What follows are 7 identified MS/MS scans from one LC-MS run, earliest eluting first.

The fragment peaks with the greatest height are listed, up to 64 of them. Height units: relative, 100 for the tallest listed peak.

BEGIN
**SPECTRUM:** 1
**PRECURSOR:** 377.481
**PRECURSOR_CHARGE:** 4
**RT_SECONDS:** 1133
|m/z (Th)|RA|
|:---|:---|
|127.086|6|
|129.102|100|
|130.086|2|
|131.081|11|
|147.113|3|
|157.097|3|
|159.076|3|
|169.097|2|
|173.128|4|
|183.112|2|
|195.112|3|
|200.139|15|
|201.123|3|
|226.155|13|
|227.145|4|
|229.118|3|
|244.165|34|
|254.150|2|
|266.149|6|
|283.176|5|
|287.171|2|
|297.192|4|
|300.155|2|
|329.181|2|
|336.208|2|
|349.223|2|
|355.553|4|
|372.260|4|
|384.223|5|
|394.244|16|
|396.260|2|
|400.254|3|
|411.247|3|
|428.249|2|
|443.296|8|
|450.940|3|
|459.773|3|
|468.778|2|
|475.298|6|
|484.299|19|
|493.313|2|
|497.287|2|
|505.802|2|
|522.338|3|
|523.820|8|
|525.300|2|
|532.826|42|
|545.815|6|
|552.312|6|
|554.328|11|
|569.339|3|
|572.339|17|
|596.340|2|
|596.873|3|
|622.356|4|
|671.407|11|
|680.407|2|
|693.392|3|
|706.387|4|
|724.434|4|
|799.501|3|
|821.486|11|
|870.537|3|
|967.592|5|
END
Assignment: (carb)-LSAKPPAKVEAKPK
Conf.: secure
Interpreted peaks: {"a1+": 129.102, "y10++": 532.826, "y2+": 244.165, "y9++": 484.299, "y5+": 572.339, "internal AKPP": 394.244, "internal AK": 200.139, "y2-H2O+": 226.155, "y6+": 671.407, "y5-H2O+": 554.328, "internal SA-CO": 131.081, "y4+": 443.296, "y10-H2O++": 523.820, "y9-H2O++": 475.298, "internal PPA": 266.149, "internal SAKP": 384.223, "y9+": 967.592, "y10+++": 355.553, "internal PPAKVE": 622.356, "internal AKP": 297.192, "y3+": 372.260, "y1+": 147.113, "y13+++": 450.940, "internal SA": 159.076, "y7+": 799.501, "internal VE": 229.118, "y11++": 596.873, "y8+": 870.537, "b9-NH3++": 459.773, "b1+": 157.097, "internal VE-CO": 201.123, "internal PP": 195.112, "y7++": 400.254, "internal PAKVEA": 596.340, "internal VEA": 300.155, "y6++": 336.208, "internal PA": 169.097, "internal PPAKV": 493.313, "internal PAKV": 396.260, "internal PAKVE": 525.300, "internal AKVE": 428.249, "internal EAK": 329.181, "y1-NH3+": 130.086, "a3+": 287.171}

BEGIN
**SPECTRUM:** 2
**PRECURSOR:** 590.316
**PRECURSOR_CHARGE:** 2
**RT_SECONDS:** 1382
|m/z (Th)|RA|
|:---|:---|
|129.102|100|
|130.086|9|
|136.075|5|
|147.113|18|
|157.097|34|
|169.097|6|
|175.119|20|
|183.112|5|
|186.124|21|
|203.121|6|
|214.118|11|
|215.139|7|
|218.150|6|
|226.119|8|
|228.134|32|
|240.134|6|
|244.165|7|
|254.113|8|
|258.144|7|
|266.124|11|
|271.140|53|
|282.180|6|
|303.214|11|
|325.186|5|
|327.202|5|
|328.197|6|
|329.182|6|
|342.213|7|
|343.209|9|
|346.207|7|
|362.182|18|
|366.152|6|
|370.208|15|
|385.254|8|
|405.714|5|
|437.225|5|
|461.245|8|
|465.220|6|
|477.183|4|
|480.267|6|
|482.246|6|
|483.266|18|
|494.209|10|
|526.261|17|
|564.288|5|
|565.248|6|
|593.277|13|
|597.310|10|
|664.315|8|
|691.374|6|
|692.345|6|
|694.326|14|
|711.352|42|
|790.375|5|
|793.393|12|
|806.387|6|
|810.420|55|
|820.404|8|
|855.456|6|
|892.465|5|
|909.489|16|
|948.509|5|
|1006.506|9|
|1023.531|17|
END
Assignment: (carb)-INVVNNHQAK
Conf.: secure
Interpreted peaks: {"a1+": 129.102, "y7+": 810.420, "b2+": 271.140, "y6+": 711.352, "b1+": 157.097, "internal NV-CO": 186.124, "y4+": 483.266, "y1+": 147.113, "y9+": 1023.531, "y8+": 909.489, "b3+": 370.208, "y6-NH3+": 694.326, "y7-NH3+": 793.393, "internal NV": 214.118, "internal HQ": 266.124, "y5+": 597.310, "internal NNHQ": 494.209, "y9-NH3+": 1006.506, "y1-NH3+": 130.086, "b2-NH3+": 254.113, "a3+": 342.213, "y3+": 346.207, "y3-NH3+": 329.182, "internal NNH": 366.152, "internal VNNH": 465.220, "y3-H2O+": 328.197, "y2+": 218.150, "y7++": 405.714, "y8-NH3+": 892.465}

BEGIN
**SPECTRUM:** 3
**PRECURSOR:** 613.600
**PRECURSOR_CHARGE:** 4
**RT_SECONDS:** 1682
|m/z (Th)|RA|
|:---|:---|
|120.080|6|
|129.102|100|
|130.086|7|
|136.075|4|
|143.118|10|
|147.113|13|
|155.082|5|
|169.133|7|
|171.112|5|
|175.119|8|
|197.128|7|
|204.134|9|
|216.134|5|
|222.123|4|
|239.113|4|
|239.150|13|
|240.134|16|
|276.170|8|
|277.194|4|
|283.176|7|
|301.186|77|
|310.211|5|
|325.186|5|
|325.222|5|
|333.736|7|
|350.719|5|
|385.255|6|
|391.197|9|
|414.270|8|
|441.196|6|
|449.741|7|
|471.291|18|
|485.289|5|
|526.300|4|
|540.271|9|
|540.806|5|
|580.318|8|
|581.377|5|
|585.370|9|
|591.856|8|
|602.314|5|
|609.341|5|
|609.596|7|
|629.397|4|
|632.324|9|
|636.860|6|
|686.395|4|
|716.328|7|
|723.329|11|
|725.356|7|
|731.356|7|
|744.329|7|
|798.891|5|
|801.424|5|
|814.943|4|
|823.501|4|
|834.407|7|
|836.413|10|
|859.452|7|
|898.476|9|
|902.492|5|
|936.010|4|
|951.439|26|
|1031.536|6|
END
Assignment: KQKPVLEEQVIKESDASKIPGK
Conf.: secure
Interpreted peaks: {"y1-H2O+": 129.102, "y3+": 301.186, "b2-NH3+": 240.134, "b2-H2O+": 239.150, "y1+": 147.113, "y2+": 204.134, "y4+": 414.270, "y11++": 580.318, "y1-NH3+": 130.086, "y3-H2O+": 283.176, "precursor-NH3++++ 13C": 609.596, "y10+": 1031.536, "b3+": 385.255, "b2-H2O++": 120.080, "y12++": 636.860, "y9+": 902.492, "b5+": 581.377, "internal PVL": 310.211, "y7++": 350.719, "internal KPV": 325.222, "b9++": 540.806, "precursor-NH3++++": 609.341, "y17++": 936.010, "b7+": 823.501, "y6+": 629.397, "y15++": 814.943, "y13++": 686.395}

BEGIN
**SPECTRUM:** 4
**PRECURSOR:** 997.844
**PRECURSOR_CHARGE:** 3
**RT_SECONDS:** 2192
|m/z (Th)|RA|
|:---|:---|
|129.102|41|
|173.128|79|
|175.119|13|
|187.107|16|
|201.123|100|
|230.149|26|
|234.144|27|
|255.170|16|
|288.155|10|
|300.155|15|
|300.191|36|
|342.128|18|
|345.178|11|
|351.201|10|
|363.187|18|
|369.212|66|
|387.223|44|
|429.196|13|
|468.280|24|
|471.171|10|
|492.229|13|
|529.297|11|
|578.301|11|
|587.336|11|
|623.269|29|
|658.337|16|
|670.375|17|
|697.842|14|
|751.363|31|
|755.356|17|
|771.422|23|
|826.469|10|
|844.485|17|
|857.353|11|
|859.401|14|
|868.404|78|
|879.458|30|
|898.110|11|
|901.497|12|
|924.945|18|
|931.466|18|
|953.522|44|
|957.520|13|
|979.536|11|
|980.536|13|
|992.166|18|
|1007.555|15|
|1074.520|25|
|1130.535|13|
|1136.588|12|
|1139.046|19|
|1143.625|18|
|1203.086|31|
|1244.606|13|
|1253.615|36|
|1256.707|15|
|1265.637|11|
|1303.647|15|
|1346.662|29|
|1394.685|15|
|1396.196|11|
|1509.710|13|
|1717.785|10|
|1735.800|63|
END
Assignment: SLVSVTKEGLELPEDEEEKKKMEESK
Conf.: secure
Interpreted peaks: {"b2+": 201.123, "a2+": 173.128, "y14++": 868.404, "b4-H2O+": 369.212, "y14+": 1735.800, "b4+": 387.223, "y1-H2O+": 129.102, "y21++": 1253.615, "b3+": 300.191, "y6+": 751.363, "y20++": 1203.086, "y7+": 879.458, "y23++": 1346.662, "y5+": 623.269, "y2+": 234.144, "internal TK": 230.149, "y18++": 1074.520, "b5-H2O+": 468.280, "y19++": 1139.046, "precursor-NH3+++": 992.166, "y15++": 924.945, "internal PED": 342.128, "b11+": 1143.625, "y3+": 363.187, "y12++": 755.356, "internal VS": 187.107, "y11+": 1394.685, "internal EGL": 300.155, "b12+": 1256.707, "y8+": 1007.555, "y11++": 697.842, "y14-H2O++": 859.401, "y21-H2O++": 1244.606, "y4+": 492.229, "y12+": 1509.710, "y19-NH3++": 1130.535, "internal EGLE": 429.196, "y9+": 1136.588, "b9+": 901.497, "y10+": 1265.637, "b6+": 587.336, "y24++": 1396.196, "y3-H2O+": 345.178, "y23+++": 898.110, "b8-H2O+": 826.469, "y14-H2O+": 1717.785, "internal PEDE": 471.171, "internal SVT": 288.155}

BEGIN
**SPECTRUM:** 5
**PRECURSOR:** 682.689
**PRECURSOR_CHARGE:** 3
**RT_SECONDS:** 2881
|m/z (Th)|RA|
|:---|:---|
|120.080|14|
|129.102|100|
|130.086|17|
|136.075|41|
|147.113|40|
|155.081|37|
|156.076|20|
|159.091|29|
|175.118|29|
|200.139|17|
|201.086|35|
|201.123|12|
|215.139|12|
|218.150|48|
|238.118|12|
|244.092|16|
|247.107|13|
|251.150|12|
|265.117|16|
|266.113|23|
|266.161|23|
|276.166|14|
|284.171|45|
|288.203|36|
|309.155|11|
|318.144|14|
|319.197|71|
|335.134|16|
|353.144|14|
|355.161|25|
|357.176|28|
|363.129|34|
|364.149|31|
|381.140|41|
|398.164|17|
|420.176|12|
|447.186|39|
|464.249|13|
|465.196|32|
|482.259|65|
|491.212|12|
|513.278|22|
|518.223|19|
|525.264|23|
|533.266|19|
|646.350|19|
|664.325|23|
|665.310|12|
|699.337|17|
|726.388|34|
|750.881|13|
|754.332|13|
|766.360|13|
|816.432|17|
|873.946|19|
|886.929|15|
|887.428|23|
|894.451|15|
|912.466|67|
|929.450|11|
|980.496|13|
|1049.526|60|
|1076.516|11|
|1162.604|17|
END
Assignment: (carb)-KQDIENILHWNVTQHK
Conf.: secure
Interpreted peaks: {"y1-H2O+": 129.102, "y7+": 912.466, "y8+": 1049.526, "y2+": 284.171, "y1+": 147.113, "y6+": 726.388, "immonium W": 159.091, "internal QDI": 357.176, "y2-H2O+": 266.161, "y8++": 525.264, "y4+": 513.278, "y14++": 873.946, "y9+": 1162.604, "y1-NH3+": 130.086, "y13++": 816.432, "b3-NH3+": 398.164, "y7-H2O+": 894.451, "b6-NH3+": 754.332, "y12-H2O++": 750.881, "b8-NH3+": 980.496}

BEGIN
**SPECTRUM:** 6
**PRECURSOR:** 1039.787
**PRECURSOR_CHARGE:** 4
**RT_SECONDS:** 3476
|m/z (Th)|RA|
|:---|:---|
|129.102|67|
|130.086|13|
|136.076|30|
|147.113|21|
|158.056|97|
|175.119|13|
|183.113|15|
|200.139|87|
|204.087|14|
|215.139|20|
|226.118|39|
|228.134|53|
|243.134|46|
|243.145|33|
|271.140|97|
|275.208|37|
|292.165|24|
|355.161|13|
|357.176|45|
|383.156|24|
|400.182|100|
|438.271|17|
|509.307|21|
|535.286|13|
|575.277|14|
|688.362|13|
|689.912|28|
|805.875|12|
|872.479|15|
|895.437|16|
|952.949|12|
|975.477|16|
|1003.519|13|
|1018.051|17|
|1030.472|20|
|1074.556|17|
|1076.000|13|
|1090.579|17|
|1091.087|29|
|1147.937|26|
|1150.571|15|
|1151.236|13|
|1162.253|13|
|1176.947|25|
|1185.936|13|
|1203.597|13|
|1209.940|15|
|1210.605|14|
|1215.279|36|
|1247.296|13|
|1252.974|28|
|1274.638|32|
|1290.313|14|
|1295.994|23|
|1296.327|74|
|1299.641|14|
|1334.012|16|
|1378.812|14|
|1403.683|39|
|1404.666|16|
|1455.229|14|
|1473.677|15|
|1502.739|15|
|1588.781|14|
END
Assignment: (carb)-NIEIDSPYEISRAPDELHYTYLDTFGRPVIVAYKK
Conf.: probable
Interpreted peaks: {"b3+": 400.182, "b1+": 158.056, "b2+": 271.140, "y33+++ 13C": 1296.327, "y1-H2O+": 129.102, "y2+": 275.208, "y31+++": 1215.279, "a2+": 243.145, "immonium Y": 136.076, "y12++": 689.912, "y32+++": 1252.974, "y29+++": 1147.937, "y30+++": 1176.947, "b3-NH3+": 383.156, "y33+++": 1295.994, "y1+": 147.113, "y4+": 509.307, "y3+": 438.271, "y12+": 1378.812, "y1-NH3+": 130.086}

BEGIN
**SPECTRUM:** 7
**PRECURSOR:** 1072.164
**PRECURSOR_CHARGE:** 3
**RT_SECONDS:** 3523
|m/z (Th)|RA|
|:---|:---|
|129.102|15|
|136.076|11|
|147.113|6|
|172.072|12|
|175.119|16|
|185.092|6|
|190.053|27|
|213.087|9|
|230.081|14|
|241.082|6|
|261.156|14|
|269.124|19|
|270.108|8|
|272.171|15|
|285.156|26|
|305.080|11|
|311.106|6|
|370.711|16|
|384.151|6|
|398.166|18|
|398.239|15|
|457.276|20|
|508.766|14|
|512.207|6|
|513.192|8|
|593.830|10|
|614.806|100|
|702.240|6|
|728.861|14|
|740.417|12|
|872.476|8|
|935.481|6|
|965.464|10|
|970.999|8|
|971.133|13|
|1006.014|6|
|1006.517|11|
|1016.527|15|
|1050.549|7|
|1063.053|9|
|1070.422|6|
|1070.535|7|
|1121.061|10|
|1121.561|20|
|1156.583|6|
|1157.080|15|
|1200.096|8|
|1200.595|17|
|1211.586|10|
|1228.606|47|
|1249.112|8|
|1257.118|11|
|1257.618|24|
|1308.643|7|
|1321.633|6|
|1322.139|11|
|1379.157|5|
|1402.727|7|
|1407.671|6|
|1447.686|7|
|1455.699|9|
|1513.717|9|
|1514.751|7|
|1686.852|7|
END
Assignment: (ac)-M(ox)DPGNENSATEAAAIIDLDPDFEPQSRPR
Conf.: secure
Interpreted peaks: {"y10++": 614.806, "y10+": 1228.606, "b1+": 190.053, "y23++ 13C": 1257.618, "y20++ 13C": 1121.561, "internal PGN": 269.124, "internal PGNE": 398.166, "y22++ 13C": 1200.595, "y6++": 370.711, "y1+": 175.119, "y8+": 1016.527, "y21++ 13C": 1157.080, "y2+": 272.171, "y8++": 508.766, "y12++": 728.861, "y6+": 740.417, "internal GN": 172.072, "b2+": 305.080, "y18++ 13C": 1006.517, "y23++": 1257.118, "y24++ 13C": 1322.139, "y20++": 1121.061, "y10-NH3+": 1211.586, "internal DP": 213.087, "y27++": 1455.699, "internal DPG": 270.108, "y22++": 1200.096, "y19++": 1070.535, "internal DPGN": 384.151, "y18++": 1006.014, "b2-CH4SO+": 241.082, "b6+": 702.240, "y21++": 1156.583, "internal DP-CO": 185.092, "y24++": 1321.633, "internal PGNEN": 512.207}

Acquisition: Source organism: Homo sapiens. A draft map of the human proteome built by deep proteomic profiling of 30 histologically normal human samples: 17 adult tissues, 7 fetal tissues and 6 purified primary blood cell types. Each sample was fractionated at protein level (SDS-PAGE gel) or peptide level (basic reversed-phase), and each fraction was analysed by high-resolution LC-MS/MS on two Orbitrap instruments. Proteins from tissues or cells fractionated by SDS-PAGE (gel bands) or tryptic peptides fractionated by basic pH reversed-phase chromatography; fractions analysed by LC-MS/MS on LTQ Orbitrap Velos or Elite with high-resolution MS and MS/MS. Conditions of this sample: clinical group: histologically normal; time: fetal; material: testis; extract: basic reversed-phase peptide fractionation; method: basic reversed-phase fractionation, LTQ Orbitrap Elite; fraction: 25. For digestion, trypsin was used. Acquired with HCD fragmentation.